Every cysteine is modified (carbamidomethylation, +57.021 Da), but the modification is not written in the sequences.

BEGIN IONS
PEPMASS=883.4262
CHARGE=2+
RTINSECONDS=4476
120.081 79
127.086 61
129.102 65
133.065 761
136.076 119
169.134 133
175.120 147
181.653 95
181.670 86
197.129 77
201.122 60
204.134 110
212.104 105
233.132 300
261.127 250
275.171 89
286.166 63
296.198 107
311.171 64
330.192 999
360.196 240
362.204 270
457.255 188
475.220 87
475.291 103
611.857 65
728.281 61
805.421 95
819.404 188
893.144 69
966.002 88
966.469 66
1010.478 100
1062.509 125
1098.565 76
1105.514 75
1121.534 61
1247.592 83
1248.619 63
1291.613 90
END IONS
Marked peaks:
204.134  y_2 +GK
275.171  y_3 +A
362.204  y_4 +S
475.291  y_5 +I
1062.509  y_10
1291.613  y_12 +TQ
261.127  b_2 +M[Oxidation]L
360.196  b_3 +V
475.220  b_4 +D
129.102  y_1-H2O
197.129  b_2-CH4SO
296.198  b_3-CH4SO
233.132  a_2
Putative peptide: M[Oxidation]LVDTQGTDQWISAGK [0.99]
Mods: oxidation on M1
Molecular formula: C75H120N20O27S
Bond coverage: 8 of 15
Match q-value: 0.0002
From protein: Probable fatty acid synthase Fas (Fatty acid synthetase) (fas, P95029)
Position in protein: 654-669
Species: Mycobacterium tuberculosis
Measured neutral mass: 1764.838 Da

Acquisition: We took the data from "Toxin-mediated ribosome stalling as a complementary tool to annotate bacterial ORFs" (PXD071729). The specimen is from Mycobacterium tuberculosis H37Rv. Digestion was done with trypsin. Measured on Orbitrap Eclipse.